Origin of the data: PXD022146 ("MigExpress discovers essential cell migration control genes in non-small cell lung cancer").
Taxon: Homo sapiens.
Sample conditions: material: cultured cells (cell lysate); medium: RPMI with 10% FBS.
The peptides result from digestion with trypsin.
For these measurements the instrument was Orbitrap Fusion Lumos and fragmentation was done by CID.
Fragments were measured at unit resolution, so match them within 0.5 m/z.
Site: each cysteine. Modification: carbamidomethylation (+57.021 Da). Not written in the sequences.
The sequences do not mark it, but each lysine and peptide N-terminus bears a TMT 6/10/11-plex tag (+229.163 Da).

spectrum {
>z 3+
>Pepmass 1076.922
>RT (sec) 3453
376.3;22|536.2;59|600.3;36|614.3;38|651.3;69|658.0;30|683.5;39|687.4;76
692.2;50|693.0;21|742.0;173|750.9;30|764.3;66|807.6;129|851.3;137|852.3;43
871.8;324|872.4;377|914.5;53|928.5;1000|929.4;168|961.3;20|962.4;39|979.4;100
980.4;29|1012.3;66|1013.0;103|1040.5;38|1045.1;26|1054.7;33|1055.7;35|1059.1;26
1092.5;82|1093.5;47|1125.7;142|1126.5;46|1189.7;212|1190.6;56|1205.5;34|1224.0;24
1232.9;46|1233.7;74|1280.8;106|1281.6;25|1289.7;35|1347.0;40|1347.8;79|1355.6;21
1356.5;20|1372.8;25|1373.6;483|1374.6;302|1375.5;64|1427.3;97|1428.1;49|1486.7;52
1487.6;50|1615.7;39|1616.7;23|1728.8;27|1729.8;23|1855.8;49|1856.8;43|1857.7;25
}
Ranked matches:
1. SSPVPHYMVSSVLELPALLQSIDCK [almost certain]
Formula: C139[13C]8H240N32[15N]2O42S2
Explained intensity: 76%
Cleavages seen: 15 of 24
Observed mass: 3227.744 Da
Peak annotations:
376.3  y1
536.2  y2
600.3  b4
614.3  b9 2+
651.3  y3
687.4  y10 2+
742.0  b12-H2O 2+
750.9  b12 2+
764.3  y4
807.6  b13 2+
851.3  y5
852.3  y5 isotope
872.4  b14 2+
914.5  y14 2+
928.5  b15 2+
961.3  y6-H2O
962.4  y6-NH3
979.4  y6
980.4  y6 isotope
1013.0  b17 2+
1092.5  y7
1093.5  y7 isotope
1125.7  b19 2+
1189.7  b20 2+
1205.5  y8
1224.0  b21-H2O 2+
1280.8  b22-H2O 2+
1289.7  b22 2+
1373.6  y10
1374.6  y10 isotope
1427.3  b24 2+
1486.7  y11
1487.6  y11 isotope
1615.7  y12
1616.7  y12 isotope
1728.8  y13
1729.8  y13 isotope
1855.8  b15
1856.8  b15 isotope